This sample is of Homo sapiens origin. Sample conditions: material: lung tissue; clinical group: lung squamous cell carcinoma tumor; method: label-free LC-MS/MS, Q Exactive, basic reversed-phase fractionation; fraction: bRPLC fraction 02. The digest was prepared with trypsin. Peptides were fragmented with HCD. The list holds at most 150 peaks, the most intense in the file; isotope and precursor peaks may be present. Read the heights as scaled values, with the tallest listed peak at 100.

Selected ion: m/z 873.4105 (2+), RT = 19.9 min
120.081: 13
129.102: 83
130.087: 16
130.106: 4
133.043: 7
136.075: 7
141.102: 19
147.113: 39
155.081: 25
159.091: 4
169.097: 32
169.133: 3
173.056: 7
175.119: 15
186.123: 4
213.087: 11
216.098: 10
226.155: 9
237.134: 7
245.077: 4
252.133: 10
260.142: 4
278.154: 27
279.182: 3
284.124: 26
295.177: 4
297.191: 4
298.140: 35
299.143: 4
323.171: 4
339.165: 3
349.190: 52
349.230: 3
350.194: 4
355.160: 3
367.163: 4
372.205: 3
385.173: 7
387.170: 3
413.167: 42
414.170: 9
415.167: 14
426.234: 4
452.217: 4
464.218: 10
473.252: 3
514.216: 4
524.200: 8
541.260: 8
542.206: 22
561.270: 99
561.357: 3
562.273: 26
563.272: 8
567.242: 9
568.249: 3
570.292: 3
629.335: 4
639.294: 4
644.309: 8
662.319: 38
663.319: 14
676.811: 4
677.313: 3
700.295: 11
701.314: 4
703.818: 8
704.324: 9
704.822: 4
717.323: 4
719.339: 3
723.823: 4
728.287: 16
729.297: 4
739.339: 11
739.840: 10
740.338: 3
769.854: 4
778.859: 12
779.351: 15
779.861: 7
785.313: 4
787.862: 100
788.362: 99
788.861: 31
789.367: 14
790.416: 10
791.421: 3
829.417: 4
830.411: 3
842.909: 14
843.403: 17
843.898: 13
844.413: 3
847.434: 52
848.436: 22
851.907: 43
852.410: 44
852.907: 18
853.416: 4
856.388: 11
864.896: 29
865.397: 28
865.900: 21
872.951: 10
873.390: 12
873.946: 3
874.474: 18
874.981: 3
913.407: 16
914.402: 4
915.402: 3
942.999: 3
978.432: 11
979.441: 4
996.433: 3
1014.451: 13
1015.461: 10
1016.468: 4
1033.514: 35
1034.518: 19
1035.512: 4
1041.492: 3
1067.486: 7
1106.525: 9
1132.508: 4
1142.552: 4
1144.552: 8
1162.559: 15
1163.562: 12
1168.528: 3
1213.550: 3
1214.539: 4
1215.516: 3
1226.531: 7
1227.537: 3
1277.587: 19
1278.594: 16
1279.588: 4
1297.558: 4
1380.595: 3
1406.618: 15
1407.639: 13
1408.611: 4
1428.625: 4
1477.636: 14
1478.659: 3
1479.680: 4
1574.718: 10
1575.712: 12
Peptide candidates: {"[Carbamyl]-KPAEDEWGKTPDAMK": 0.99}
Intensity explained: 69%
Cleavages seen: 14 of 14
Protein match: Ferritin light chain (FTL, P02792)
Residues: 84-98
Protein's organism: Homo sapiens
Neutral mass: 1744.806 Da
Order taken from the database: none
Peak labels: 129.102 = y1-H2O, 130.087 = y1-NH3, 130.106 = y1-H2O iso1, 141.102 = internal PA-CO, 147.113 = y1, 159.091 = immonium W, 169.097 = internal PA, 186.123 = internal GK, 213.087 = internal PD, 245.077 = internal ED, 252.133 = b2-NH3, 260.142 = y2-H2O, 278.154 = y2, 284.124 = internal PDA, 298.140 = internal PAE, 299.143 = internal PAE iso1, 323.171 = b3-NH3, 349.190 = y3, 350.194 = y3 iso1, 372.205 = internal WGK, 385.173 = internal TPDA, 413.167 = internal PAED, 414.170 = internal PAED iso1, 415.167 = internal PDAM, 452.217 = b4-NH3, 464.218 = y4, 473.252 = internal WGKT, 561.270 = y5, 562.273 = y5 iso1, 563.272 = y5 iso2, 567.242 = b5-NH3, 568.249 = b5-NH3 iso1, 639.294 = y11^2+, 644.309 = y6-H2O, 662.319 = y6, 663.319 = y6 iso1, 703.818 = y12^2+, 704.324 = y12^2+ iso1, 704.822 = y12^2+ iso2, 728.287 = internal PAEDEW, 729.297 = internal PAEDEW iso1, 739.339 = y13^2+, 739.840 = y13^2+ iso1, 740.338 = y13^2+ iso2, 778.859 = y14-H2O^2+, 779.351 = y14-NH3^2+, 787.862 = y14^2+, 788.362 = y14^2+ iso1, 788.861 = y14^2+ iso2, 789.367 = y14^2+ iso3, 790.416 = y7, 791.421 = y7 iso1, 829.417 = y8-H2O, 847.434 = y8, 848.436 = y8 iso1, 864.896 = precursor-NH3^2+, 865.397 = precursor-NH3^2+ iso1, 865.900 = precursor-NH3^2+ iso2, 1033.514 = y9, 1034.518 = y9 iso1, 1035.512 = y9 iso2, 1067.486 = b9-NH3, 1144.552 = y10-H2O, 1162.559 = y10, 1163.562 = y10 iso1, 1168.528 = b10-NH3, 1277.587 = y11, 1278.594 = y11 iso1, 1279.588 = y11 iso2, 1380.595 = b12-NH3, 1406.618 = y12, 1574.718 = y14, 1575.712 = y14 iso1